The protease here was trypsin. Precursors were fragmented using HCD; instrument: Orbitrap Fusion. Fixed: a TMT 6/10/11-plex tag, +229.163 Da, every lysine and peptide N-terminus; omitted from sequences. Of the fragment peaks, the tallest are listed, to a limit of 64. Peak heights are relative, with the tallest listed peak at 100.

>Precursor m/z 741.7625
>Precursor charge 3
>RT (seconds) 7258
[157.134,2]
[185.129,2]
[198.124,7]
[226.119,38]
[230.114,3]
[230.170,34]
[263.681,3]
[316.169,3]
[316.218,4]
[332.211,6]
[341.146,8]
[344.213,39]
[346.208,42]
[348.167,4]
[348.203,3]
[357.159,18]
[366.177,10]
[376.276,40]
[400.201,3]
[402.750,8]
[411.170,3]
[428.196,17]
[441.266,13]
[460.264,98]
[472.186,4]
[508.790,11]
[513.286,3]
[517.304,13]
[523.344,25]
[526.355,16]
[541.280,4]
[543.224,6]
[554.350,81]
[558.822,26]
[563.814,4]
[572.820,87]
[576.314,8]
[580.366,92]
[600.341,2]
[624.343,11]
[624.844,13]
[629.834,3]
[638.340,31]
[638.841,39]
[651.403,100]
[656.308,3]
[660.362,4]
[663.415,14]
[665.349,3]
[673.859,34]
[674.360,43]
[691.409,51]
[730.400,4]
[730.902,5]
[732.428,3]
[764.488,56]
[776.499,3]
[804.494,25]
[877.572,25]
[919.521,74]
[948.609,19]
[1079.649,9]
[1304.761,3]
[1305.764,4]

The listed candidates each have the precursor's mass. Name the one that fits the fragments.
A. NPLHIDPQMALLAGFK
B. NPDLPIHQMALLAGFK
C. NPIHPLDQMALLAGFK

A (NPLHIDPQMALLAGFK). b and y ions matched: 23 for A, 15 for B and 18 for C.

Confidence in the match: 99%
Peak identities:
- int AL-CO, 157.134
- int AL, 185.129
- int PQ-CO, 198.124
- int PQ, 226.119
- cleaved tag, 230.170
- int MAL, 316.169
- a1, 316.218
- int DPQ, 341.146
- b1, 344.213
- b4++, 346.208
- int PLH, 348.203
- int PQM, 357.159
- int HID, 366.177
- y1, 376.276
- b5++, 402.750
- int PQMA, 428.196
- b2, 441.266
- b6++, 460.264
- int DPQM, 472.186
- b7++, 508.790
- y2, 523.344
- a3, 526.355
- int PQMAL, 541.280
- b3, 554.350
- b8-H2O++, 563.814
- b8++, 572.820
- int PLHID, 576.314
- y3, 580.366
- b9++, 638.340
- b9++ isotope, 638.841
- y4, 651.403
- a4, 663.415
- b10-NH3++, 665.349
- b10++, 673.859
- b10++ isotope, 674.360
- b4, 691.409
- b11++, 730.400
- b11++ isotope, 730.902
- y5, 764.488
- a5, 776.499
- b5, 804.494
- y6, 877.572
- b6, 919.521
- y7, 948.609
- y8, 1079.649
- y10, 1304.761
- y10 isotope, 1305.764